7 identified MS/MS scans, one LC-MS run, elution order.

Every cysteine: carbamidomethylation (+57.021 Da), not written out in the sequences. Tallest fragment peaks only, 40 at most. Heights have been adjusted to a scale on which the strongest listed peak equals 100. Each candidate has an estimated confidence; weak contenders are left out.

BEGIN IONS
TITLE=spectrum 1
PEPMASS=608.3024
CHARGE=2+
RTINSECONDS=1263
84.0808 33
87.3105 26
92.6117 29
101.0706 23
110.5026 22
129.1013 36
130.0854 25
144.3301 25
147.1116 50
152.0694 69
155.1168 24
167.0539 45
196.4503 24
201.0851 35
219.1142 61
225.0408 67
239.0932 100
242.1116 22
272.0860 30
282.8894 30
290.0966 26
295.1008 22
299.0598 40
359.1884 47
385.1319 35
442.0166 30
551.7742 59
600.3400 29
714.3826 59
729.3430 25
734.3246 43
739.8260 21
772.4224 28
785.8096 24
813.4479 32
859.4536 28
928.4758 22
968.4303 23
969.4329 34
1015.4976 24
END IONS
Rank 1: (ac)-ASSDVARQPDK, probability 99%
PTMs: acetylation on the N-terminus; Formula: C49H82N16O20; Mass error: +0.9 ppm; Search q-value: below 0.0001; Protein: Septin (SEPTIN10, A0A671WK05); Residues: 2-12; Organism: Sparus aurata
Interpreted peaks: 84.08 [immonium K-NH3], 101.07 [immonium Q], 129.10 [y1-H2O], 130.09 [y1-NH3], 147.11 [y1], 201.09 [b2], 272.09 [internal SSD-H2O], 290.10 [internal SSD], 359.19 [y3], 385.13 [b4-H2O], 551.77 [y10²⁺], 714.38 [y6], 729.34 [b7], 813.45 [y7], 928.48 [y8], 1015.50 [y9]

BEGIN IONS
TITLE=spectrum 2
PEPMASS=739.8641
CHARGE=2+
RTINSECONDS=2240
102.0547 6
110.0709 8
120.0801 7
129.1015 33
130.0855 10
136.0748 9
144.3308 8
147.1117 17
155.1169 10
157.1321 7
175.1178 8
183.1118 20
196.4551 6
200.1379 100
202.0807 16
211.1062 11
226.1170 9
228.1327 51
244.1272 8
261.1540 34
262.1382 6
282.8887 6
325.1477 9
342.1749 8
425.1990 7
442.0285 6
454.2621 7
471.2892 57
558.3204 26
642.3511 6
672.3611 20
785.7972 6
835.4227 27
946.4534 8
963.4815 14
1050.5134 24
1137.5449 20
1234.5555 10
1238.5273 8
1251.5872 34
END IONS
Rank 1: NLNSSQYNSPINK, probability 99%
PTMs: none; Formula: C62H99N19O23; Mass error: -1.7 ppm; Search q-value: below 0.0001; Protein: Nuclear pore complex protein Nup98-Nup96 (NUP98, A0A671V005); Residues: 609-621; Organism: Sparus aurata
Interpreted peaks: 129.10 [y1-H2O], 130.09 [y1-NH3], 136.07 [immonium Y], 147.11 [y1], 200.14 [a2], 202.08 [internal NS], 211.11 [b2-NH3], 228.13 [b2], 244.13 [y2-NH3], 261.15 [y2], 325.15 [b3-NH3], 342.17 [b3], 454.26 [y4-NH3], 471.29 [y4], 558.32 [y5], 672.36 [y6], 835.42 [y7], 946.45 [y8-NH3], 963.48 [y8], 1050.51 [y9], 1137.54 [y10], 1234.56 [y11-NH3], 1251.59 [y11]

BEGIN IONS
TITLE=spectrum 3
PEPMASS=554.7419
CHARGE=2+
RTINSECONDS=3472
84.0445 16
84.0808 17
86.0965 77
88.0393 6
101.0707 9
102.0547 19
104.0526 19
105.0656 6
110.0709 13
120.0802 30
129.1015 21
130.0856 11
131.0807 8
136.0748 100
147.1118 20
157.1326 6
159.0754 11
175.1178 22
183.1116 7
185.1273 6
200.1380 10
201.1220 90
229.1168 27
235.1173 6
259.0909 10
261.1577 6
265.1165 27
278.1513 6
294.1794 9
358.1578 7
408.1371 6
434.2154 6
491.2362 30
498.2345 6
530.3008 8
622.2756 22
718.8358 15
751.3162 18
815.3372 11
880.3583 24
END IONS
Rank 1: DIEEMGGMAR, probability 99%
PTMs: none; Formula: C43H73N13O17S2; Mass error: +0.3 ppm; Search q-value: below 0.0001
Interpreted peaks: 84.04 [immonium E-H2O], 86.10 [immonium L/I], 88.04 [a1], 102.05 [immonium E], 104.05 [immonium M], 175.12 [y1], 201.12 [a2], 229.12 [b2], 259.09 [internal EE], 358.16 [b3], 434.22 [y4], 491.24 [y5], 622.28 [y6], 751.32 [y7], 880.36 [y8]

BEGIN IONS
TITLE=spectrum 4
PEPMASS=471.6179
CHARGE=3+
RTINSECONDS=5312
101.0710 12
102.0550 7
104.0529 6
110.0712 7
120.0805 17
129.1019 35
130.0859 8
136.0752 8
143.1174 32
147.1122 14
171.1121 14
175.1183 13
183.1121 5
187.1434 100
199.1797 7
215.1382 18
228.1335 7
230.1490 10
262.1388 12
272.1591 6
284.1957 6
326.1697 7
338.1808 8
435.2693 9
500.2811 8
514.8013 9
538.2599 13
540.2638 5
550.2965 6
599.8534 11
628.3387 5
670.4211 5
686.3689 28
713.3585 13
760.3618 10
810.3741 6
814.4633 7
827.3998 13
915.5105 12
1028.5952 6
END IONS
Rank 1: TLGILTKPDLVDK, probability 99%
PTMs: none; Formula: C64H113N15O20; Mass error: +2.3 ppm; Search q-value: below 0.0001
Interpreted peaks: 129.10 [y1-H2O], 130.09 [y1-NH3], 143.12 [internal LG-CO], 147.11 [y1], 171.11 [internal LG], 187.14 [a2], 215.14 [b2], 230.15 [internal TK], 262.14 [y2], 272.16 [b3], 284.20 [internal LGI], 326.17 [internal PDL], 514.80 [y9²⁺], 540.26 [internal PDLVD], 599.85 [y11²⁺], 686.37 [y6], 814.46 [y7], 915.51 [y8], 1028.60 [y9]

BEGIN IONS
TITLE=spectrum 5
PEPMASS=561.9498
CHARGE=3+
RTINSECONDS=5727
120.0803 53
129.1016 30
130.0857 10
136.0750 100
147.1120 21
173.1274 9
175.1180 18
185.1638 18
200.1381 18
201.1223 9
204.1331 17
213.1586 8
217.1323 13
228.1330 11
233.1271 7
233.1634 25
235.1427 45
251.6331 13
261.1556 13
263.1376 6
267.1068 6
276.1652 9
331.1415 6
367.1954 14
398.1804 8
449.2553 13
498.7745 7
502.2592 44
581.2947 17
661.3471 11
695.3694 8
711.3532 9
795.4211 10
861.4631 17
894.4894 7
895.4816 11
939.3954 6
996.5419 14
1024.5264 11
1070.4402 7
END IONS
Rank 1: VYPYHESLGSALYGK, probability 99%
PTMs: none; Formula: C79H114N18O23; Mass error: -1.7 ppm; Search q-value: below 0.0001; Protein: Poly [ADP-ribose] polymerase (LOC115581324, A0A671UDR1); Residues: 270-284; Organism: Sparus aurata
Interpreted peaks: 129.10 [y1-H2O], 130.09 [y1-NH3], 136.08 [immonium Y], 147.11 [y1], 173.13 [internal SL-CO], 201.12 [internal SL], 204.13 [y2], 235.14 [a2], 263.14 [b2], 267.11 [internal HE], 276.17 [y5²⁺], 367.20 [y3], 398.18 [internal PYH], 581.29 [y11²⁺], 695.37 [y7], 711.35 [y13²⁺], 895.48 [y9], 1024.53 [y10]

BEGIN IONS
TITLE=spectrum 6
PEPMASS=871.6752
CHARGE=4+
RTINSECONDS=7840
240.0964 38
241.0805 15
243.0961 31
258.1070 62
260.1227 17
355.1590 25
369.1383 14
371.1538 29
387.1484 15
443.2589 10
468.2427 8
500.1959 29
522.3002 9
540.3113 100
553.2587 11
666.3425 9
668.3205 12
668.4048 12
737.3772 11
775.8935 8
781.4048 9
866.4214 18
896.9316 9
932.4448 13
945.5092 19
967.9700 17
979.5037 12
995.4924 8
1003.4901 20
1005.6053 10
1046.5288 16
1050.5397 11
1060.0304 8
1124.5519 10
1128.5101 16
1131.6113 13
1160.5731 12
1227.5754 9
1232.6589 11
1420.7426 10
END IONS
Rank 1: (ac)-AEQEPTPEQLAEIAAANEESTTSVNYKPPAQK, probability 99%
PTMs: acetylation on the N-terminus; Formula: C149H235N39O57; Mass error: +0.8 ppm; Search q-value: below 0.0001; Protein: Rho GDP-dissociation inhibitor 1 (ARHGDIA, A0A671YPH1); Residues: 2-33; Organism: Sparus aurata
Interpreted peaks: 240.10 [internal EQ-H2O], 243.10 [b2], 258.11 [internal EQ], 355.16 [internal QEP], 369.14 [internal EQE-H2O], 371.15 [b3], 387.15 [internal EQE], 443.26 [y4], 468.24 [internal PEQL], 500.20 [b4], 540.31 [y5], 553.26 [internal PTPEQ], 666.34 [internal PTPEQL], 668.32 [internal PEQLAE], 668.40 [y6], 896.93 [y16²⁺], 932.44 [y17²⁺], 945.51 [y8], 967.97 [y18²⁺], 995.49 [y28³⁺], 1003.49 [y19²⁺], 1060.03 [y20²⁺], 1124.55 [y21²⁺], 1131.61 [y10], 1232.66 [y11], 1420.74 [y13]

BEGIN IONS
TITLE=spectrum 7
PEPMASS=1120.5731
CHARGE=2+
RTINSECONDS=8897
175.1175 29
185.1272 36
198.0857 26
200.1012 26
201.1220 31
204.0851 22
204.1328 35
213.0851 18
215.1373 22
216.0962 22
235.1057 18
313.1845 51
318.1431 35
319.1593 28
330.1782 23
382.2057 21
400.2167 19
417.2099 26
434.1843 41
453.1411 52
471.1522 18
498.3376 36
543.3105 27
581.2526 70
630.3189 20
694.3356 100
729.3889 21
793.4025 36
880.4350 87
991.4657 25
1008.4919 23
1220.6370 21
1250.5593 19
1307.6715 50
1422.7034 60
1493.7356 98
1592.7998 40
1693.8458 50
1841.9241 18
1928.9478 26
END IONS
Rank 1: IAQSFTVADSVLQSVLFDDGK, probability 99%
PTMs: none; Formula: C100H158N24O34; Mass error: -2.5 ppm; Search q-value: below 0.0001; Protein: Poly (ADP-ribose) polymerase family, member 12a (PARP12, A0A671YKI1); Residues: 29-49; Organism: Sparus aurata
Interpreted peaks: 185.13 [b2], 198.09 [internal QS-H2O], 200.10 [internal AQ], 201.12 [internal TV], 204.13 [y2], 216.10 [internal QS], 235.11 [internal SF], 313.18 [b3], 319.16 [y3], 382.21 [b4-H2O], 400.22 [b4], 434.18 [y4], 581.25 [y5], 630.32 [b6-H2O], 694.34 [y6], 729.39 [b7-H2O], 793.40 [y7], 880.44 [y8], 991.47 [y9-NH3], 1008.49 [y9], 1220.64 [y11], 1307.67 [y12], 1422.70 [y13], 1493.74 [y14], 1592.80 [y15], 1693.85 [y16]

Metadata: The specimen is from Sparus aurata. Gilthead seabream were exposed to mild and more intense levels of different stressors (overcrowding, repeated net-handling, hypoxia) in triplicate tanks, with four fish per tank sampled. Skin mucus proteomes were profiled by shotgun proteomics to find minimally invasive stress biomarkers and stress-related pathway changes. Conditions of this sample: material: skin mucus; treatment: hypoxia. Enzymatic digestion was performed using trypsin. MS/MS acquired on Q Exactive.